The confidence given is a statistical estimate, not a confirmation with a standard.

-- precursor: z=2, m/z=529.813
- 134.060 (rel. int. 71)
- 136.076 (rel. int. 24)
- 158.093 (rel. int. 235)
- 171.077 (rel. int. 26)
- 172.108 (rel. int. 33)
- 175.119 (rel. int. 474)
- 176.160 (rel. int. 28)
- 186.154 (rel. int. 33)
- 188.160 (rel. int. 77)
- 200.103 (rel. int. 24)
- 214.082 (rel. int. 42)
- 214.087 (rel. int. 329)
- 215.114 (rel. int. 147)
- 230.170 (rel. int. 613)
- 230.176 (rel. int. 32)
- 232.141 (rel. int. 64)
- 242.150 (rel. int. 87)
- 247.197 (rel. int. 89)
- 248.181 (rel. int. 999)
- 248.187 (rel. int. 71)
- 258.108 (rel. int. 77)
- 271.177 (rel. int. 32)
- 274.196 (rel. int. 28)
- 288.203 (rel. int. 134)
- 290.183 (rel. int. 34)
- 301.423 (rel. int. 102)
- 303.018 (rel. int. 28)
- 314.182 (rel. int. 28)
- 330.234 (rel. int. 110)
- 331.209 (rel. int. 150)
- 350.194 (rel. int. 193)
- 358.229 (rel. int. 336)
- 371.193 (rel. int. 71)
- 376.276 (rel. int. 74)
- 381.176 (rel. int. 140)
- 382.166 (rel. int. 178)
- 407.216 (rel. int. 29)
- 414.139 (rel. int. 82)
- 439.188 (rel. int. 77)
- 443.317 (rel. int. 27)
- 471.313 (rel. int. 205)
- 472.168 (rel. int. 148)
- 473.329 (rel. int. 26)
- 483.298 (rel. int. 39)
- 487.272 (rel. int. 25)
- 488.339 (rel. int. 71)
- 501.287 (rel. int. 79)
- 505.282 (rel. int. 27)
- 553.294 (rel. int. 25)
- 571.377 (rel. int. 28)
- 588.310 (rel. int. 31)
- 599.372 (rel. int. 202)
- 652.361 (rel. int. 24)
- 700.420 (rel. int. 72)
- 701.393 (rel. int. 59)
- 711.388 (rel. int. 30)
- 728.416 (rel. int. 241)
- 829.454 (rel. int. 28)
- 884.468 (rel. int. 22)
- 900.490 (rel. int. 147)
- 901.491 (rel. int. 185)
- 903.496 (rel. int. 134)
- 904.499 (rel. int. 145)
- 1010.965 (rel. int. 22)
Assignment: (+229.16)-QLQEVGR
Confidence: firm, 99%
Next best: n/a
Molecular formula: C42[13C]4H80N13[15N]O14 | Theoretical neutral mass: 1057.6083 Da | Matched intensity: 42% | Cleavages seen: 6 of 6 | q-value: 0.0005 | Protein match: Protein Dok-7 (Dok7, Q18PE0) | Location: 326-332 | Protein's organism: Mus musculus | Precursor neutral mass: 1057.611 Da
What each peak is:
y1 +R: 175.119
y2 +G: 232.141
y3 +V: 331.209
y5 +QE: 588.310
y6 +L: 701.393
b1 +(+229.16)-Q: 358.229
b2 +L: 471.313
b3 +Q: 599.372
b4 +E: 728.416
y1-NH3: 158.093
y2-NH3: 215.114
y3-NH3: 314.182
b4-NH3: 711.388
a1: 330.234
a2: 443.317
a3: 571.377
a4: 700.420
int LQE: 371.193
cleaved tag: 230.170

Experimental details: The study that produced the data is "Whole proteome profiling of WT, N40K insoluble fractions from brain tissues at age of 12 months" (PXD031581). The sample material stems from Mus musculus. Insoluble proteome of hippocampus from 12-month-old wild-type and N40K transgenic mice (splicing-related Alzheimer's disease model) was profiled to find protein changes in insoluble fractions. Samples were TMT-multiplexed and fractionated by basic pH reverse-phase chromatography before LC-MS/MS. The sample: run type: fraction series; material: hippocampus; time: 12 months of age; extract: RIPA-insoluble fraction (8 M urea, 2% SDS); tmt mix: wild type and N40K transgenic; fraction: 33. Peptides were produced with trypsin as the protease. Which instrument and fragmentation? Q Exactive HF and HCD.